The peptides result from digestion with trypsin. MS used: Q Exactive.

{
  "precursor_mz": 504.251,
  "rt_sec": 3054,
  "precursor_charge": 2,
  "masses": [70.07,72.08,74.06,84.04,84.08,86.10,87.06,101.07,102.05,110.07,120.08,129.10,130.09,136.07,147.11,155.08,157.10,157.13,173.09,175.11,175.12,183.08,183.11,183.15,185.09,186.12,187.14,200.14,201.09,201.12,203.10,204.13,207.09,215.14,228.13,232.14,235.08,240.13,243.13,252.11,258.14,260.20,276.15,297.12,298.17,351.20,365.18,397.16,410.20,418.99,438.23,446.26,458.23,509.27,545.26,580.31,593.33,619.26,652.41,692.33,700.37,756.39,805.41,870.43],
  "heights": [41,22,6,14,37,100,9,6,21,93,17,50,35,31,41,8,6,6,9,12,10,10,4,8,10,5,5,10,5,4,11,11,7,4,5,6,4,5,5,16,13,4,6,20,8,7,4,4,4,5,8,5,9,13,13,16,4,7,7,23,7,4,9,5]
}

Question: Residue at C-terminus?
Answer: Lysine, K.

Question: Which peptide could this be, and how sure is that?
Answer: HNYFGLEK
Chance of being right: 99%

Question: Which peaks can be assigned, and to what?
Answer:
* 86.10 = immonium L/I
* 110.07 = immonium H
* 129.10 = y1-H2O
* 147.11 = y1
* 84.08 = immonium K-NH3
* 130.09 = y1-NH3
* 136.07 = immonium Y
* 102.05 = immonium E
* 120.08 = immonium F
* 252.11 = b2
* 84.04 = immonium E-H2O
* 258.14 = y2-H2O
* 87.06 = immonium N
* 619.26 = b5
* 276.15 = y2
* 870.43 = y7
* 446.26 = y4
* 243.13 = int LE
* 215.14 = int LE-CO
* 756.39 = y6
* 235.08 = b2-NH3
* 397.16 = b3-H2O
* 593.33 = y5